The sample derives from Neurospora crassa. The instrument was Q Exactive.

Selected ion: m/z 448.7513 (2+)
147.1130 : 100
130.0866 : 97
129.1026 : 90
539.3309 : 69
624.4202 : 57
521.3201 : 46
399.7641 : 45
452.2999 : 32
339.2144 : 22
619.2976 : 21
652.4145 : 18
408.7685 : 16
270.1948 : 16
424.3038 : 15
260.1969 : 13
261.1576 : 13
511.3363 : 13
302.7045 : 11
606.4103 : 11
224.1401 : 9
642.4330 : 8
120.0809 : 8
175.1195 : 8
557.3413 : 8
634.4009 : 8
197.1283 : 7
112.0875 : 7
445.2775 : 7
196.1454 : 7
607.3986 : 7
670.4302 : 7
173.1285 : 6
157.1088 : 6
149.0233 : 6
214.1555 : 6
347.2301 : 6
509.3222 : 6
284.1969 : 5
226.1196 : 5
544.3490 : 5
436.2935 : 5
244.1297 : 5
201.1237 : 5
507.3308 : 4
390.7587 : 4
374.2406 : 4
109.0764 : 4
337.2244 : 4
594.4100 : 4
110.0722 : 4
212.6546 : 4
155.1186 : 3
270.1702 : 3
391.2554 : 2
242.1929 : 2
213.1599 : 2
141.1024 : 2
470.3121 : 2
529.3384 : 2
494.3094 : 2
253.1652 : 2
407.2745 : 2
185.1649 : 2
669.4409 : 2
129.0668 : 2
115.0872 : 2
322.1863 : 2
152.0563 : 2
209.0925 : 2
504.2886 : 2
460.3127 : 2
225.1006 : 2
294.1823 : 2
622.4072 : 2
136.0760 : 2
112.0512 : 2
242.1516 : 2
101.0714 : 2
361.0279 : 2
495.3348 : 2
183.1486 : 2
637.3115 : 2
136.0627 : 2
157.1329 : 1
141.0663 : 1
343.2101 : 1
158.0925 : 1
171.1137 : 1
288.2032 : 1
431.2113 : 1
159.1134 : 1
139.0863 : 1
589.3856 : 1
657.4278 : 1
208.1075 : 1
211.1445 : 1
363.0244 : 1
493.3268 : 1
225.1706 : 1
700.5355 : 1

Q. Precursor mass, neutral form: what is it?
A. 895.488 Da [(m/z − 1.00728) × 2].

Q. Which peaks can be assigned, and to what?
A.
y(1): 147.11
y(2): 260.20
y(3): 347.23
y(4): 460.31
b(2): 270.19
b(5): 637.31
y(1)-H2O: 129.10
y(1)-NH3: 130.09
y(5)-H3PO4: 529.34
b(2)-NH3: 253.17
b(3)-H3PO4: 339.21
b(4)-H3PO4: 452.30
b(5)-H3PO4: 539.33
b(5)-H2O: 619.30
b(5)-H3PO4++: 270.17
b(6)-H3PO4: 652.41
a(2): 242.19
p-H3PO4++: 399.76
internal IS-CO: 173.13
internal IS: 201.12
imm. R-NH3: 112.09

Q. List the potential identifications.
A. RLS(ph)ISIK
Confidence: confident, 99%

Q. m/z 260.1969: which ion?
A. m/z 260.1969 is y(2): the last 2 residues (IK), charge 1+.

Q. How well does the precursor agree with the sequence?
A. The m/z calculates to 448.7519, so the error is -1.3 ppm.